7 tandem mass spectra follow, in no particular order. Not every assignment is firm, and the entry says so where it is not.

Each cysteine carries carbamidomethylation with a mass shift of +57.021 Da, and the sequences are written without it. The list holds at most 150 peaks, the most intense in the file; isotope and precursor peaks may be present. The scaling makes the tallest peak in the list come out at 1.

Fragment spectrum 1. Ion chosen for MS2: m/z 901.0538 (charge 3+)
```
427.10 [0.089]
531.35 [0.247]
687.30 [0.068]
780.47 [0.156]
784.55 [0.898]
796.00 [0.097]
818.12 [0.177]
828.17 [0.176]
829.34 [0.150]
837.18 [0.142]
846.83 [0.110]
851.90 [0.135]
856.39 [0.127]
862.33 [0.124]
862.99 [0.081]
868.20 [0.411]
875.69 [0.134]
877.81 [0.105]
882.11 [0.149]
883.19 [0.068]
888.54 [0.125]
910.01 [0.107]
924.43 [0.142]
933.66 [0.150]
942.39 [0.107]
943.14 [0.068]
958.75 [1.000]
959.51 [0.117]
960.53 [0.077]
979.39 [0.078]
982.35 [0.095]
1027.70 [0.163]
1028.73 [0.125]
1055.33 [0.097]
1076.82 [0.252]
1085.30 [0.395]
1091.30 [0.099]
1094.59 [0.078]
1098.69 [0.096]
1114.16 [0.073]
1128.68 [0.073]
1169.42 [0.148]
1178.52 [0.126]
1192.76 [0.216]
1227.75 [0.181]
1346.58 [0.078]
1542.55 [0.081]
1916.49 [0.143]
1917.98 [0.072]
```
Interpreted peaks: 427.10 [b4-H2O]; 531.35 [y4]; 784.55 [y7]; 837.18 [b14++]; 868.20 [parent-H3PO4+++]; 910.01 [b16-H3PO4++]; 942.39 [y16++]; 1027.70 [y9]; 1028.73 [y9 13C]; 1076.82 [b19-H2O++]; 1085.30 [b19++]; 1128.68 [y19++]; 1178.52 [b20++]; 1227.75 [y11]; 1542.55 [b13-H2O]
Shortlist:
  DVTEELMS[Phospho]DEEDSLNEPGVWVAR via the M+1 peak, probability 0.75
  DVTEELMSDEEDS[Phospho]LNEPGVWVAR via the M+1 peak, probability 0.10

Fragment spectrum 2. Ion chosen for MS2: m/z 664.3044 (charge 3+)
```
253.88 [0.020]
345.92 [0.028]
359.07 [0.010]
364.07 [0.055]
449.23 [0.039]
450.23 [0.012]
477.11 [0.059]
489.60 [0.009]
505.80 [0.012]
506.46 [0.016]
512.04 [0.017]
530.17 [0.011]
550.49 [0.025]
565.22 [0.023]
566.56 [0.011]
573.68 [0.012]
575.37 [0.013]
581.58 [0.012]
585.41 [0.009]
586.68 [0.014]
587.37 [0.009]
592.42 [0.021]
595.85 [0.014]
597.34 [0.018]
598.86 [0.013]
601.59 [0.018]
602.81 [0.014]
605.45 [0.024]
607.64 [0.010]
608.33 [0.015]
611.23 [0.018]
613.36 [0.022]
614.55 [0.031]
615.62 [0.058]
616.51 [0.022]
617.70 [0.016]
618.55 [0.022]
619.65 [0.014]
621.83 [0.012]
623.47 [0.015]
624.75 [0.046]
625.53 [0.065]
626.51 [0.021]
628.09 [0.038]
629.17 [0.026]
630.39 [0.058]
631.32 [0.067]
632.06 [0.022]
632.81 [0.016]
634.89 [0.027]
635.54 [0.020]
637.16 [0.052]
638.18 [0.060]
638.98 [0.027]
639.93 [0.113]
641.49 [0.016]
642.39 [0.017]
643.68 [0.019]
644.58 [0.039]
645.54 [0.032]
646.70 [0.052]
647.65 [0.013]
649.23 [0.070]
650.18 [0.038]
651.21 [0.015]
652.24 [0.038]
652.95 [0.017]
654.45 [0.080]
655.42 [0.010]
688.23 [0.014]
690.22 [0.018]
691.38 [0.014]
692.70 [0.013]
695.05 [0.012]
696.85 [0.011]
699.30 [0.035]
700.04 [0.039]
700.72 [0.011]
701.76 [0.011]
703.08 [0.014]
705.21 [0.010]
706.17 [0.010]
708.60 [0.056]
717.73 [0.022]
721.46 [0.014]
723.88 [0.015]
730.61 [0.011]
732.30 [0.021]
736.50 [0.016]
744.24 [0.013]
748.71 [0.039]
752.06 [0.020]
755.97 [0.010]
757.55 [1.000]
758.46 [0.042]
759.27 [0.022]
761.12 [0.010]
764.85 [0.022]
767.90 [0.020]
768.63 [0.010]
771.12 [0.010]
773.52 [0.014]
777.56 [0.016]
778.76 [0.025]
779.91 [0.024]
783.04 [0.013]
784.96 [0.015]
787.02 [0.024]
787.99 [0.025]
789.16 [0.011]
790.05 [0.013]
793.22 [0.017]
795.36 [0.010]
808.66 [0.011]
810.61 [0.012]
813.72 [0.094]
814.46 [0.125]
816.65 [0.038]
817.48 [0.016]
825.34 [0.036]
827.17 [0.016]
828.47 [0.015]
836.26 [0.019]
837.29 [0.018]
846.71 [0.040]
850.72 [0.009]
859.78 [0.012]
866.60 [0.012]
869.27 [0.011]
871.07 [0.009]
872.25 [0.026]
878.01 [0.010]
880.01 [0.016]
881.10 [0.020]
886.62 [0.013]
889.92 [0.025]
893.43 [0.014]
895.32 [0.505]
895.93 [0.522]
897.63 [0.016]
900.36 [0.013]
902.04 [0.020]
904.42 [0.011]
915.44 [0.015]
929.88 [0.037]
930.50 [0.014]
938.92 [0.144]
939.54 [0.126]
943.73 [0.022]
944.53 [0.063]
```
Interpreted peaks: 364.07 [b3]; 477.11 [b4]; 757.55 [y13++]; 813.72 [y14++]; 895.32 [y15++]; 938.92 [y16++]
Shortlist:
  ISYIPDEEVSS[Phospho]PSPPHR via the M+1 peak, probability 0.65
  ISYIPDEEVS[Phospho]SPSPPHR via the M+1 peak, probability 0.20
  ISYIPDEEVSSPS[Phospho]PPHR via the M+1 peak, probability 0.10

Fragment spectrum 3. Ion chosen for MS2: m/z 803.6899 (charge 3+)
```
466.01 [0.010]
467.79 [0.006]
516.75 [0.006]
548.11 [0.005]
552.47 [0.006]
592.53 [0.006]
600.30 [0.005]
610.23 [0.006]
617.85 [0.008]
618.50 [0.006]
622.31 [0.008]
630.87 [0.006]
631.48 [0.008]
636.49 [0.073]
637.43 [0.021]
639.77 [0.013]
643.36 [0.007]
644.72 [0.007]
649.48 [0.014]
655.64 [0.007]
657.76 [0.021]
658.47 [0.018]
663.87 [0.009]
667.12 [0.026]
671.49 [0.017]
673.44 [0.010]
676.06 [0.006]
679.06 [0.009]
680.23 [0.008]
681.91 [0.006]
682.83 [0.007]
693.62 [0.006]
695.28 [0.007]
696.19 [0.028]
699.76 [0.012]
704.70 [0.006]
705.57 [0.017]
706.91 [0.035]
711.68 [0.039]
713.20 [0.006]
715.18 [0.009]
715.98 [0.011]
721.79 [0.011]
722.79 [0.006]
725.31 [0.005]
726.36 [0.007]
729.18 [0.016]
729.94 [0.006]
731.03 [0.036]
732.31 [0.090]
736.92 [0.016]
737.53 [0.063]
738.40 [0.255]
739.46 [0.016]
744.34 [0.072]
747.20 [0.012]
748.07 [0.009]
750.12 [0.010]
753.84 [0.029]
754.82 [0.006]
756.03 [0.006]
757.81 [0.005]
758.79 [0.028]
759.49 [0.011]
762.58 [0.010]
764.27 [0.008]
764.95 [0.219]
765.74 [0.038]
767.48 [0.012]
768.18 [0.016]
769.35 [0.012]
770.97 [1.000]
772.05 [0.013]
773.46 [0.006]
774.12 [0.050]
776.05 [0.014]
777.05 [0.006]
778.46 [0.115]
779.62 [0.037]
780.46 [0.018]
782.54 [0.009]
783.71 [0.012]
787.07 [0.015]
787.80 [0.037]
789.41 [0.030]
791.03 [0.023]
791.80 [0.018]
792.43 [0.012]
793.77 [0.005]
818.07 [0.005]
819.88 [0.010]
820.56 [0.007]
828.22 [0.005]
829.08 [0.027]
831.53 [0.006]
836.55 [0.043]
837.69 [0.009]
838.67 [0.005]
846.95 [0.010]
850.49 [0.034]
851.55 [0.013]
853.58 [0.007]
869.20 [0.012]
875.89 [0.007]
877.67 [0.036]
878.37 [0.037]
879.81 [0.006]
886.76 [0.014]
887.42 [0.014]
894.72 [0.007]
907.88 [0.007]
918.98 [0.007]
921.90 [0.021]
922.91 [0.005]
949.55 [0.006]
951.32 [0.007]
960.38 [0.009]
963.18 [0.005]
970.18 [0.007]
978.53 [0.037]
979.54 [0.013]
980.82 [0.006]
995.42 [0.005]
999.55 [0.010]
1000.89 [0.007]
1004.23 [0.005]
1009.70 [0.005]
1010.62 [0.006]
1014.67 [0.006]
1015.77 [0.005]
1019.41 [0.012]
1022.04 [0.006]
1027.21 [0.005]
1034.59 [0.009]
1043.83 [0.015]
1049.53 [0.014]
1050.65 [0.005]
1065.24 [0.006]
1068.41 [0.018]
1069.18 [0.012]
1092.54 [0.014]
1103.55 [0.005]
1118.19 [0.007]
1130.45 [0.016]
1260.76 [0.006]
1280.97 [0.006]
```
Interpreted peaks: 636.49 [y5]; 637.43 [y5 13C]; 731.03 [b15-H3PO4++]; 737.53 [y6]; 744.34 [b14++]; 770.97 [parent-H3PO4+++]; 836.55 [b16++]; 850.49 [y7]; 851.55 [y7 13C]; 978.53 [y9]; 979.54 [y9 13C]
Shortlist:
  SHS[Phospho]RQAS[Phospho]TDAGTAGALTPQHVR via the M+1 peak, probability 0.25
  SHS[Phospho]RQAST[Phospho]DAGTAGALTPQHVR via the M+1 peak, probability 0.15
  S[Phospho]HSRQAS[Phospho]TDAGTAGALTPQHVR via the M+1 peak, probability 0.10
  S[Phospho]HS[Phospho]RQASTDAGTAGALTPQHVR via the M+1 peak, probability 0.10

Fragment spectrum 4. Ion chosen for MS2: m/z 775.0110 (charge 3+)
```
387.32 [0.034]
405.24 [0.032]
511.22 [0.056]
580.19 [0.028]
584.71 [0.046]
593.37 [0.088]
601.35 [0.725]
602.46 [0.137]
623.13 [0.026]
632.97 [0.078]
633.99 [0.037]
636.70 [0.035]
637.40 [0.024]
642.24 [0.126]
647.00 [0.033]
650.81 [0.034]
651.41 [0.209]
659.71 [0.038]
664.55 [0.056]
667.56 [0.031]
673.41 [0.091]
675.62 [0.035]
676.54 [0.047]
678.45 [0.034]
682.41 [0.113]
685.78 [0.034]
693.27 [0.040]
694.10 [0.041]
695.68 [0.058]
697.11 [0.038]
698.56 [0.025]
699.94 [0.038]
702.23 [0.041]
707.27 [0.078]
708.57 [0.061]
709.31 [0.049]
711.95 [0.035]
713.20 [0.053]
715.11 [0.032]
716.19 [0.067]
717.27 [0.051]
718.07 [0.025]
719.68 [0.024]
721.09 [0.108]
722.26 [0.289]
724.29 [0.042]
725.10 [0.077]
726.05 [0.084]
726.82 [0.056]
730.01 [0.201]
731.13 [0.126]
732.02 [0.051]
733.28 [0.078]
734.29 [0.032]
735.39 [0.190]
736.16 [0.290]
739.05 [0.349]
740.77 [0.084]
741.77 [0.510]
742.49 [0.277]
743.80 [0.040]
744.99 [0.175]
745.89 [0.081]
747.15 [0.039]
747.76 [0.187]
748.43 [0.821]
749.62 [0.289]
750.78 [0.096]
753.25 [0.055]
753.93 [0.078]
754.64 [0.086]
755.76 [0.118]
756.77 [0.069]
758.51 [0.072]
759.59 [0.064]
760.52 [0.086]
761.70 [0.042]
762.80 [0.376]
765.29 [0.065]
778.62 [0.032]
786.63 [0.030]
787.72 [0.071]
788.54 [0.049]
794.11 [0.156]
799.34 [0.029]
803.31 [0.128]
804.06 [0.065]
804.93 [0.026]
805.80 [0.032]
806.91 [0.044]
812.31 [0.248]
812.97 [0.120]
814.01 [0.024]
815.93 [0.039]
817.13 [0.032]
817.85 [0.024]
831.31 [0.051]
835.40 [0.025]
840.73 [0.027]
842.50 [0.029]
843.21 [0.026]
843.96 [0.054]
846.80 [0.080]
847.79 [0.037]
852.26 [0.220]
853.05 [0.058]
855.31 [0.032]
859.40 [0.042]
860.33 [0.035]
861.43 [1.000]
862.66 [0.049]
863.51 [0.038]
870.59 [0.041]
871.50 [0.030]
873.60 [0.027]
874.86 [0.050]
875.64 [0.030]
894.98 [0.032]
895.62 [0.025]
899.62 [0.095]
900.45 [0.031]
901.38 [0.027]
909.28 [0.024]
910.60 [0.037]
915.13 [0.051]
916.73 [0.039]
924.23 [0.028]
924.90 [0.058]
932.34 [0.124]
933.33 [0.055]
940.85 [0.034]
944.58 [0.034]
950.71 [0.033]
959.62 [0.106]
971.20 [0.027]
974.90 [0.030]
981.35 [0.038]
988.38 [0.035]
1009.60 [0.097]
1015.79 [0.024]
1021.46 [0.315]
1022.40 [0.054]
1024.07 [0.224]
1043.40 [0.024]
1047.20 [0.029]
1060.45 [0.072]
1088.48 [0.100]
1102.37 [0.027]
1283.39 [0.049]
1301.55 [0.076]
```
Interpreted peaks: 405.24 [y3]; 601.35 [y5]; 642.24 [b12-H2O++]; 651.41 [b12++]; 673.41 [y17+++]; 682.41 [b13-H3PO4++]; 722.26 [b13-H2O++]; 739.05 [b14-H3PO4++]; 741.77 [parent-H3PO4+++]; 748.43 [y6]; 749.62 [y6 13C]; 755.76 [y19+++]; 803.31 [y13++]; 812.31 [b15-H3PO4++]; 861.43 [y7]; 932.34 [b9]; 933.33 [b9 13C]; 959.62 [b17++]; 1009.60 [y17++]; 1021.46 [y8]; 1022.40 [y8 13C]; 1024.07 [b18++]; 1088.48 [b19++]; 1301.55 [b12]
Shortlist:
  GSCGLSRVDS[Phospho]TTCLFPVEEK via the M+1 peak, probability 0.85
  GSCGLSRVDST[Phospho]TCLFPVEEK via the M+1 peak, probability 0.10
Intensity explained: 45%

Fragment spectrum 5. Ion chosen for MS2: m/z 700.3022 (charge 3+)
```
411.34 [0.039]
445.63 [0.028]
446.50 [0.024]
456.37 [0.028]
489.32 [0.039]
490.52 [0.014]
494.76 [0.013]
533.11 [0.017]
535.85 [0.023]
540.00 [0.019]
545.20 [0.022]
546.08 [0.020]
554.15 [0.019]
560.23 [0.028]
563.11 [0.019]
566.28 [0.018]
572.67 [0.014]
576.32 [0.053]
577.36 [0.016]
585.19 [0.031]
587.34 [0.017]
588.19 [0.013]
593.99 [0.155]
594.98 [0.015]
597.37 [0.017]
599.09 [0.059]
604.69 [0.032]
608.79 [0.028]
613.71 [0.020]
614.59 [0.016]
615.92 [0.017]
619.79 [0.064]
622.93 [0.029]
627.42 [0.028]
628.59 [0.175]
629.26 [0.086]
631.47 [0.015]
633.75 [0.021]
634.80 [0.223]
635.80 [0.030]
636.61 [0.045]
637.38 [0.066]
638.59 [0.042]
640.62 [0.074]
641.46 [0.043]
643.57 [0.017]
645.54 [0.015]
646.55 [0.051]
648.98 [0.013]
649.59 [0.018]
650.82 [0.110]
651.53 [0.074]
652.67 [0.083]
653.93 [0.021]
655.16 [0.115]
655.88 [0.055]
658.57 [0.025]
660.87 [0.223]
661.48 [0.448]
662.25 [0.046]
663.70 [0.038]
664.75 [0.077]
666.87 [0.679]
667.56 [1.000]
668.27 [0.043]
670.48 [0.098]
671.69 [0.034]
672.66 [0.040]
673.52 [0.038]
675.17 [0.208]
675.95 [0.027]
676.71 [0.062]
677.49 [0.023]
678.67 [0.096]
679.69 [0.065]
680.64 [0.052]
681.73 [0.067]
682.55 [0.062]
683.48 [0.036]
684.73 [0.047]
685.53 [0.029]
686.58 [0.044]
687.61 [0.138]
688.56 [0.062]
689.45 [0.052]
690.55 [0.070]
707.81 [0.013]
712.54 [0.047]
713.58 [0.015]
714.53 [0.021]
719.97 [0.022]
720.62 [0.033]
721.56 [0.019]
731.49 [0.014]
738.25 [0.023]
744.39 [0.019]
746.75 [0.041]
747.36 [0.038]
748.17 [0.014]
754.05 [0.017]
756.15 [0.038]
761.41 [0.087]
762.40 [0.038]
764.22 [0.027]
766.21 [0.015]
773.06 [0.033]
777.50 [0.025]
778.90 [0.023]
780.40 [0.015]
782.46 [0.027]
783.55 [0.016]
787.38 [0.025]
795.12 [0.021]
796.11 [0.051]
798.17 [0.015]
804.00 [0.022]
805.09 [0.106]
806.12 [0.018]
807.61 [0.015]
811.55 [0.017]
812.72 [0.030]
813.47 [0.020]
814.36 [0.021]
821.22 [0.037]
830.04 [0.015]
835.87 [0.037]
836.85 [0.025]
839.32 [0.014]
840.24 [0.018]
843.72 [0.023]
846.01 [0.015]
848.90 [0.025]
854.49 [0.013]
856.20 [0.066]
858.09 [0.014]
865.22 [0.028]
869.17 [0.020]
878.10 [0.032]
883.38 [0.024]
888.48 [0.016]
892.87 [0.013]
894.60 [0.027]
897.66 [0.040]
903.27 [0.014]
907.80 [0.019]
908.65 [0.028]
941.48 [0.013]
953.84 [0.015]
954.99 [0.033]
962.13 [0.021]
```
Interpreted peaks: 489.32 [b5]; 490.52 [b5 13C]; 576.32 [b6]; 577.36 [b6 13C]; 593.99 [y10++]; 628.59 [y11-H3PO4++]; 655.16 [b7-H2O]; 666.87 [parent-H3PO4+++]; 678.67 [b13-H2O++ or b13-NH3++]; 687.61 [b13++]; 761.41 [y13++]; 805.09 [y14++]
Shortlist:
  TSDGKSPAS[Phospho]PTS[Phospho]PHMPALR via the M+2 peak, probability 0.75
  TSDGKSPASPT[Phospho]S[Phospho]PHMPALR via the M+2 peak, probability 0.10
  TSDGKSPAS[Phospho]PT[Phospho]SPHMPALR via the M+2 peak, probability 0.05

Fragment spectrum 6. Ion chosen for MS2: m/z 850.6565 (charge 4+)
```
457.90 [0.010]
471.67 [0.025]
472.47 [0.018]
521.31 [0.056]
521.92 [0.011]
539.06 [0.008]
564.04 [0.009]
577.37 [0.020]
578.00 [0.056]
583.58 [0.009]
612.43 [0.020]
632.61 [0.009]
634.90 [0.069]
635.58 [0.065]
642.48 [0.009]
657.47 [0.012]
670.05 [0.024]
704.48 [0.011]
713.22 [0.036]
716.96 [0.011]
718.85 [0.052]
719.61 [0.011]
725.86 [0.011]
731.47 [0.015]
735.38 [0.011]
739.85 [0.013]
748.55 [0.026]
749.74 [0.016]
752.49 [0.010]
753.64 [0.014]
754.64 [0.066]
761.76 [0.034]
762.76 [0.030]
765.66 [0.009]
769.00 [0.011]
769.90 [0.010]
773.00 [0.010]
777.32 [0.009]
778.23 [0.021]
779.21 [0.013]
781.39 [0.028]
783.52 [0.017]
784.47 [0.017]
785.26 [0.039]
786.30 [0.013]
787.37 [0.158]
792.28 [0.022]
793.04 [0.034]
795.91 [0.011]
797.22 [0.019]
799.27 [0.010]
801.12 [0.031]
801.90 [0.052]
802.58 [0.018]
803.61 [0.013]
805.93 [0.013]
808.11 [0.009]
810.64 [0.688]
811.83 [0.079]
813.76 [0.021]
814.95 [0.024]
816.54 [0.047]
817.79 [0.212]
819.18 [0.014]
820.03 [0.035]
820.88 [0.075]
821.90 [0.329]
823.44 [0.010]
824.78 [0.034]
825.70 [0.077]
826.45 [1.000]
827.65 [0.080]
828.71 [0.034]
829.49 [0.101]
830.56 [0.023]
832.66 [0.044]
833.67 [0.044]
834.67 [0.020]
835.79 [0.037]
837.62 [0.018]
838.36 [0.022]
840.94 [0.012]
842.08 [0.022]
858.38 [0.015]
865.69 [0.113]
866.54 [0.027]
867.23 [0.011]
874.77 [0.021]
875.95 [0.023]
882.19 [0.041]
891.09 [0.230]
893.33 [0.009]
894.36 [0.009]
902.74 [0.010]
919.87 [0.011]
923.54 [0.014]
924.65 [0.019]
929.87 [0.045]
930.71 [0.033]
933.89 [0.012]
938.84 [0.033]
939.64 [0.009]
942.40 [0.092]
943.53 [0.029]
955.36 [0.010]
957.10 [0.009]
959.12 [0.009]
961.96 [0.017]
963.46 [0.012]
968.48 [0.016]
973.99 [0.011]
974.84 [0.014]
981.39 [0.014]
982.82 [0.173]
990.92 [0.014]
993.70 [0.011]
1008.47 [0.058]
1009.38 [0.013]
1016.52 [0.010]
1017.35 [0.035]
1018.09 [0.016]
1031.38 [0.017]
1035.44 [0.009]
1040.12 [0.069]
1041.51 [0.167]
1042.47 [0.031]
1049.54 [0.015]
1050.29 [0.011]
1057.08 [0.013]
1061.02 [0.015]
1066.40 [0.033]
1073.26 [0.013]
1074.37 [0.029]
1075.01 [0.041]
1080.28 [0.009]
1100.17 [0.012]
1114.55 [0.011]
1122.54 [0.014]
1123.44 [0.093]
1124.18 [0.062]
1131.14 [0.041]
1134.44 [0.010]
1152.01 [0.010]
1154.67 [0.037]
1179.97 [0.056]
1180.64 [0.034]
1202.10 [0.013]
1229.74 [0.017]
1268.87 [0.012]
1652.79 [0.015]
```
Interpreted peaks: 787.37 [y21+++]; 810.64 [y15++]; 817.79 [b14-H2O++]; 825.70 [y16-H3PO4++]; 826.45 [parent-H3PO4++++]; 829.49 [b7]; 830.56 [b7 13C]; 842.08 [b15-H3PO4++]; 865.69 [y16-H2O++]; 942.40 [b8]; 982.82 [y18++ or b17++]; 1040.12 [y19++]; 1041.51 [b9]; 1042.47 [b9 13C]; 1123.44 [y20++]; 1131.14 [y21-H3PO4++]
Shortlist:
  RPPS[Phospho]PDVIVLS[Phospho]DSEQPSS[Phospho]PRVNGLTTVALK, probability 0.60
  RPPS[Phospho]PDVIVLS[Phospho]DSEQPS[Phospho]SPRVNGLTTVALK, probability 0.15
  RPPS[Phospho]PDVIVLSDS[Phospho]EQPSS[Phospho]PRVNGLTTVALK, probability 0.05

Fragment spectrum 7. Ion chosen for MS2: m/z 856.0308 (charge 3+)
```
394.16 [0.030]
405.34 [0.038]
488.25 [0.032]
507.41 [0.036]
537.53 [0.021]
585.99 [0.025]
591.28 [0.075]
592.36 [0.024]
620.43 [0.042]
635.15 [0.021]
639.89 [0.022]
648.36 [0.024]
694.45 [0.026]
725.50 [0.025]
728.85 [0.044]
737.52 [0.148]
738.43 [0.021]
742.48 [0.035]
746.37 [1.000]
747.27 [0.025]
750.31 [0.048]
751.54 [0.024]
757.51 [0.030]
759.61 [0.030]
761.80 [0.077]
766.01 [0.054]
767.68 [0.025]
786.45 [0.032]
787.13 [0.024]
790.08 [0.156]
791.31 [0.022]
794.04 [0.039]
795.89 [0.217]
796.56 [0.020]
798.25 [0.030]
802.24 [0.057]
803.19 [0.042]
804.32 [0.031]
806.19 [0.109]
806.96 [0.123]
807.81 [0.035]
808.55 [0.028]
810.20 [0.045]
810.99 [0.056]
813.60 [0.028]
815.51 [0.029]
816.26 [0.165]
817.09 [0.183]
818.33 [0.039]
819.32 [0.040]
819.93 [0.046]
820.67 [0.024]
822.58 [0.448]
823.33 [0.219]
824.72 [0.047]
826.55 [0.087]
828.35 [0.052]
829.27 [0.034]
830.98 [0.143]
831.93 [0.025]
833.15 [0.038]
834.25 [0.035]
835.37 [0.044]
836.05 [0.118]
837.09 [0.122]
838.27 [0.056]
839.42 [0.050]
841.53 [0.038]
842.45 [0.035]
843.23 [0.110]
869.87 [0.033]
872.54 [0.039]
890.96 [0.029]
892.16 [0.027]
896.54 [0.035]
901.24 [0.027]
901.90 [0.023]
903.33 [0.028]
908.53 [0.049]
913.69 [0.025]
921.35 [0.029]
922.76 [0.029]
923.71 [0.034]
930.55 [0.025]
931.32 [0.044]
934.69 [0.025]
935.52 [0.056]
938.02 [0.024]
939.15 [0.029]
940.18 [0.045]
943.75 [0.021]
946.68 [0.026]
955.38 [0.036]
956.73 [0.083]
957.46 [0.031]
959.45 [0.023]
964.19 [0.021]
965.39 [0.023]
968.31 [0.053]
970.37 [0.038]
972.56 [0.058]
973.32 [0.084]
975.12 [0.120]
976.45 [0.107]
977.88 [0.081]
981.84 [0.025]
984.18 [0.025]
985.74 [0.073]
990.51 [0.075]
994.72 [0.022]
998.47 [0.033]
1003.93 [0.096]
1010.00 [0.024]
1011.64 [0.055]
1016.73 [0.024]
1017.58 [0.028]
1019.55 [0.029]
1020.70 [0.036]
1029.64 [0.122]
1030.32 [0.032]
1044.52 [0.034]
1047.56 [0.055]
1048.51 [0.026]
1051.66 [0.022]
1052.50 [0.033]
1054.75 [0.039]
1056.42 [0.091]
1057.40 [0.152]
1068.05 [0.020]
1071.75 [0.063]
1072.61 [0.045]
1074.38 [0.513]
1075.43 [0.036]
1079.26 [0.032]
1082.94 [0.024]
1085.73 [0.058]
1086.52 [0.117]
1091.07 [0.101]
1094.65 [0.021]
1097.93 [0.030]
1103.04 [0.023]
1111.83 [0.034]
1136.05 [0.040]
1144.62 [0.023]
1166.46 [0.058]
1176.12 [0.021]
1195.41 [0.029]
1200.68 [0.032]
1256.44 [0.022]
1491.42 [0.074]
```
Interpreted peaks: 394.16 [y3]; 620.43 [y5]; 737.52 [y13-H2O++]; 746.37 [y13++]; 750.31 [b6]; 795.89 [y14++ or b15-H3PO4++]; 816.26 [b14++]; 822.58 [parent-H3PO4+++]; 836.05 [b15-H2O++]; 956.73 [y17++]; 973.32 [b17++]; 976.45 [b9-H3PO4]; 1056.42 [b9-H2O or y19-H3PO4++]; 1057.40 [b9-NH3]; 1074.38 [b9]; 1075.43 [b9 13C]; 1086.52 [b19++]
Shortlist:
  QLDDT[Phospho]PPQVPDDDDGQELLCSK via the M+1 peak, probability 0.90
Intensity explained: 36%

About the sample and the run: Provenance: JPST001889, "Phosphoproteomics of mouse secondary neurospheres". Species sampled: Mus musculus. The study asks whether chitinase-like protein 3 (CHIL3), secreted by endothelial colony-forming cells, acts as a niche factor for neural stem cells. Mouse secondary neurospheres were cultured with recombinant CHIL3 or with control medium plus FGF-2 and EGF for 3 or 7 days, and their phosphoproteomes were compared by label-free nanoLC-MS/MS. Proteins extracted from secondary neurospheres, digested, phosphopeptides enriched by HAMMOC (hydroxy acid-modified metal oxide chromatography), label-free nanoLC-MS/MS on LTQ Orbitrap, Mascot search, phosphopeptide peak areas clustered. Peptides were produced with trypsin as the protease. Instrument for these spectra: LTQ Orbitrap. Expect fragment mass errors of up to 0.5 m/z.